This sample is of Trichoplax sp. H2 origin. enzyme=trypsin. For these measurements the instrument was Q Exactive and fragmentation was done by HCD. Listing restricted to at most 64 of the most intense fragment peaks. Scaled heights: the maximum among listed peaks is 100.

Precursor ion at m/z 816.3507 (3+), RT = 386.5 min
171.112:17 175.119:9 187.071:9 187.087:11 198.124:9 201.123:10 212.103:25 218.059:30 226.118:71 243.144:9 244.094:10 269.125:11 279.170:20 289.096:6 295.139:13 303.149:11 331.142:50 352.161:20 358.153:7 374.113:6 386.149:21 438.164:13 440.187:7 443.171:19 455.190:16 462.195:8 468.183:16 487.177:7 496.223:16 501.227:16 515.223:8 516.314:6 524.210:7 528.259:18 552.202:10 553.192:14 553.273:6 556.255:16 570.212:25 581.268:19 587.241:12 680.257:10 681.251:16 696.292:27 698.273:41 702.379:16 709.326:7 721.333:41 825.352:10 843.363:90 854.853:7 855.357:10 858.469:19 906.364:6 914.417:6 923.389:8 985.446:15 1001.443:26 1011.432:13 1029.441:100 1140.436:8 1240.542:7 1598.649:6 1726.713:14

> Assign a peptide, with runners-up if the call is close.
* DASGHLDFWPNGGEDQPQC(+57.02)GLF (99%)

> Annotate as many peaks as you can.
b2 = 187.071; internal GGE = 244.094; internal PNG = 269.125; y2 = 279.170; internal C(+57.02)GL = 331.142; internal PQC(+57.02) = 386.149; a5 = 440.187; internal PQC(+57.02)G = 443.171; internal PNGGE = 455.190; b5 = 468.183; y4 = 496.223; b9^2 = 515.223; a6 = 553.273; internal PQC(+57.02)GL = 556.255; internal PNGGED = 570.212; b6 = 581.268; b7 = 696.292; y6 = 721.333; b8-H2O = 825.352; b8 = 843.363; b16-H2O^2 = 854.853; b16-H2O^2 iso1 = 855.357; a9 = 1001.443; b9-H2O = 1011.432; b9 = 1029.441; b11 = 1240.542; b15 = 1598.649; b16 = 1726.713